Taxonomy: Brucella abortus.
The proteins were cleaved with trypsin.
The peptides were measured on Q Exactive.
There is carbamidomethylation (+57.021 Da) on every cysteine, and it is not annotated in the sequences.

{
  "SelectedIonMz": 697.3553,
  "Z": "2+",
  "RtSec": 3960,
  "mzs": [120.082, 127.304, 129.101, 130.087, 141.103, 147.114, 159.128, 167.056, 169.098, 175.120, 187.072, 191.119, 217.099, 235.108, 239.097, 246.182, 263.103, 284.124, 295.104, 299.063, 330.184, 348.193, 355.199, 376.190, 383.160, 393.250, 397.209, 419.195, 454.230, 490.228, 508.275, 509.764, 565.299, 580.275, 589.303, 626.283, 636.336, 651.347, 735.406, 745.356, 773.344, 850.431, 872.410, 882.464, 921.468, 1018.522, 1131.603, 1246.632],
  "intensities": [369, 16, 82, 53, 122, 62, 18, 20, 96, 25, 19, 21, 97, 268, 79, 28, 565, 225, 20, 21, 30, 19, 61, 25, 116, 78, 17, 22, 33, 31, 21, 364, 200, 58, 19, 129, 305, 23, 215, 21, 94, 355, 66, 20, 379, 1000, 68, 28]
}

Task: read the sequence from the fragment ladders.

Precursor at m/z 697.3553 and 2+, hence neutral mass 1392.696 Da.

y series, read from the C-terminus, starting from water plus a proton (19.018):
y1 147.114: +128.096 = K
y2 246.182: +99.068 = V
y3 393.250: +147.068 = F
y4 508.275: +115.025 = D
y5 565.299: +57.024 = G
y6 636.336: +71.037 = A
y7 735.406: +99.070 = V
y8 850.431: +115.025 = D
y9 921.468: +71.037 = A
y10 1018.522: +97.054 = P
y11 1131.603: +113.081 = L/I
y12 1246.632: +115.029 = D
Beyond the last y ion, up to the whole peptide (MH+): 147.07 = F

b series read N-terminus first; origin at a proton (1.007):
b2 263.103: +262.096 = a gap that fits D + F, or M + M (order open)
b3 376.190: +113.087 = L/I

With a calculated mass of 1392.693 Da, FDLPADVAGDFVK is the matched peptide. Telling L from I takes more than these masses.

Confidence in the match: confident, 99%
Matched peaks:
  120.082 imm F
  129.101 y1-H2O
  130.087 y1-NH3
  141.103 internal PA-CO
  147.114 y1
  169.098 internal PA
  187.072 internal AD
  235.108 a2
  246.182 y2
  263.103 b2
  284.124 internal PAD
  348.193 a3
  376.190 b3
  393.250 y3
  397.209 internal DLPA
  419.195 internal GDFV
  454.230 internal PADVA
  508.275 y4
  509.764 y10++
  565.299 y5
  636.336 y6
  735.406 y7
  850.431 y8
  921.468 y9
  1018.522 y10
  1131.603 y11
  1246.632 y12